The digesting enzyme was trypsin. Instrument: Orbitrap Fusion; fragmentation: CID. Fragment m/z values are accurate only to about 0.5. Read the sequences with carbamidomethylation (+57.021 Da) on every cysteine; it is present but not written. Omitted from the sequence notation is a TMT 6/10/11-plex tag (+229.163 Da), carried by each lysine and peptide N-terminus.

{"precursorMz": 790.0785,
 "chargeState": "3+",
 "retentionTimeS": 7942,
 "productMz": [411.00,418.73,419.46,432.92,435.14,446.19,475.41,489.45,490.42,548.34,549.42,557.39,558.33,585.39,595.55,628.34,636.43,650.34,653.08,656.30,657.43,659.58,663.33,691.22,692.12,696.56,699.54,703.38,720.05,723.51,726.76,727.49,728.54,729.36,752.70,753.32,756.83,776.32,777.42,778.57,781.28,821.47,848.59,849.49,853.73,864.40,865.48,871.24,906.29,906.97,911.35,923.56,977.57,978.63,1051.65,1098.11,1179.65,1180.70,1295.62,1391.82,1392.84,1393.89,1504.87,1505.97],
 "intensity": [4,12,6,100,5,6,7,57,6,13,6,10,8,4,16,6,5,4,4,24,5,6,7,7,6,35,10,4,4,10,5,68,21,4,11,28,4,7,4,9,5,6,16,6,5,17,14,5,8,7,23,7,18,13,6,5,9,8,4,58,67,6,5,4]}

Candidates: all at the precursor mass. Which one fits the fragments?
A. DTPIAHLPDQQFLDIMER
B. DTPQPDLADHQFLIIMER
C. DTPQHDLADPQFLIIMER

Pick A, DTPIAHLPDQQFLDIMER. Per candidate, the matched b and y ions number 24 for A, 5 for B and 8 for C.

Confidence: secure, 99%
Peak identities: 432.92 b6(2+) | 435.14 y3 | 446.19 b2 | 489.45 b7(2+) | 548.34 y4 | 549.42 y4 13C | 595.55 b9(2+) | 656.30 b4 | 657.43 b4 13C | 659.58 b10(2+) | 663.33 y5 | 696.56 y11(2+) | 699.54 a5 | 723.51 b11(2+) | 727.49 b5 | 728.54 b5 13C | 753.32 y12(2+) | 776.32 y6 | 777.42 y6 13C | 821.47 y13(2+) | 853.73 b13(2+) | 864.40 b6 | 911.35 b14(2+) | 923.56 y7 | 977.57 b7 | 978.63 b7 13C | 1051.65 y8 | 1179.65 y9 | 1180.70 y9 13C | 1391.82 y11 | 1504.87 y12 | 1505.97 y12 13C